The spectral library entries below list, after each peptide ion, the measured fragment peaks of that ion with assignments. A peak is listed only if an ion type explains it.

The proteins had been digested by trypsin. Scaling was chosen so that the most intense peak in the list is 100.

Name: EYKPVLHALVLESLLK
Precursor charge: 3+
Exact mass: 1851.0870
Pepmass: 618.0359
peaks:
1) 102.0547 (5) "a1"
2) 110.0710 (54) "imm(H)"
3) 129.1018 (100) "y1-H2O"
4) 136.0753 (10) "imm(Y)"
5) 147.1126 (24) "y1"
6) 197.1284 (9) "internal PV"
7) 260.1968 (14) "y2"
8) 265.1186 (21) "a2"
9) 310.2113 (5) "internal PVL"
10) 330.1642 (4) "internal LES"
11) 447.2747 (7) "internal PVLH"
12) 469.7586 (6) "b8 2+"
13) 470.2613 (7) "b8 2+ isotope"
14) 589.3597 (11) "y5"
15) 599.3115 (8) "b5-H2O"
16) 702.4391 (28) "y6"
17) 712.4034 (32) "b6-H2O"
18) 801.5189 (29) "y7"
19) 849.4642 (39) "b7-H2O"
20) 867.4759 (10) "b7"
21) 914.5910 (34) "y8"
22) 920.5035 (30) "b8-H2O"
23) 985.6285 (43) "y9"
24) 1033.5850 (19) "b9-H2O"
25) 1122.6929 (32) "y10"
26) 1132.6571 (6) "b10-H2O"
27) 1245.7446 (8) "b11-H2O"
28) 1263.7595 (7) "b11"
29) 1374.7900 (7) "b12-H2O"
30) 1431.8940 (58) "y13"
31) 1461.8176 (21) "b13-H2O"
32) 1479.8248 (4) "b13"
33) 1559.9948 (13) "y14"
Probability correct: 0.99

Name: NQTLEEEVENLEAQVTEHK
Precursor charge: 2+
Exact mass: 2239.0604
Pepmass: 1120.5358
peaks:
1) 129.1015 (15) "y1-H2O"
2) 226.0833 (23) "b2-NH3"
3) 243.1089 (75) "b2"
4) 284.1697 (22) "y2"
5) 326.1441 (41) "b3-H2O"
6) 344.1549 (33) "b3"
7) 413.2150 (12) "y3"
8) 439.2298 (41) "b4-H2O"
9) 457.2391 (12) "b4"
10) 514.2592 (42) "y4"
11) 586.2833 (23) "b5"
12) 613.3316 (24) "y5"
13) 697.3066 (14) "b6-H2O"
14) 715.3239 (18) "b6"
15) 741.3893 (28) "y6"
16) 812.4265 (53) "y7"
17) 844.3694 (29) "b7"
18) 892.4230 (16) "y15 2+"
19) 923.4581 (9) "y8-H2O"
20) 925.4216 (17) "b8-H2O"
21) 941.4658 (65) "y8"
22) 999.4863 (50) "y17 2+"
23) 1054.5392 (39) "y9"
24) 1072.4884 (16) "b9"
25) 1168.5909 (63) "y10"
26) 1279.6193 (21) "y11-H2O"
27) 1297.6349 (100) "y11"
28) 1378.6884 (9) "y12-H2O"
29) 1507.7203 (14) "y13-H2O"
Probability correct: 0.99

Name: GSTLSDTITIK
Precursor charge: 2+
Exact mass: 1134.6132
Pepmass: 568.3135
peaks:
1) 117.0657 (4) "a2"
2) 145.0609 (4) "b2"
3) 147.1104 (30) "y1"
4) 228.0985 (39) "b3-H2O"
5) 246.1089 (6) "b3"
6) 260.1975 (10) "y2"
7) 304.1144 (4) "internal SDT"
8) 341.1843 (4) "b4-H2O"
9) 417.1965 (4) "internal TLSD"
10) 474.3275 (3) "y4"
11) 575.3774 (12) "y5"
12) 690.4038 (17) "y6"
13) 759.4276 (7) "y7-H2O"
14) 777.4355 (100) "y7"
15) 890.5212 (29) "y8"
16) 973.5510 (25) "y9-H2O"
17) 991.5687 (8) "y9"
Probability correct: 0.99

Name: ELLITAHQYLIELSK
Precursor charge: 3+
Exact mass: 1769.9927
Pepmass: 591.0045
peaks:
1) 102.0546 (36) "a1"
2) 110.0710 (37) "imm(H)"
3) 136.0755 (44) "imm(Y)"
4) 147.1140 (44) "y1"
5) 215.1391 (94) "a2"
6) 234.1451 (44) "y2"
7) 243.1339 (42) "b2"
8) 310.1513 (20) "internal TAH"
9) 347.2296 (23) "y3"
10) 476.2726 (25) "y4"
11) 589.3636 (42) "y5"
12) 865.5026 (39) "y7"
13) 976.5502 (17) "y8-NH3"
14) 993.5643 (58) "y8"
15) 1069.5757 (20) "b9"
16) 1130.6223 (98) "y9"
17) 1302.7046 (100) "y11"
18) 1415.7845 (70) "y12"
19) 1528.8834 (33) "y13"
Probability correct: 0.99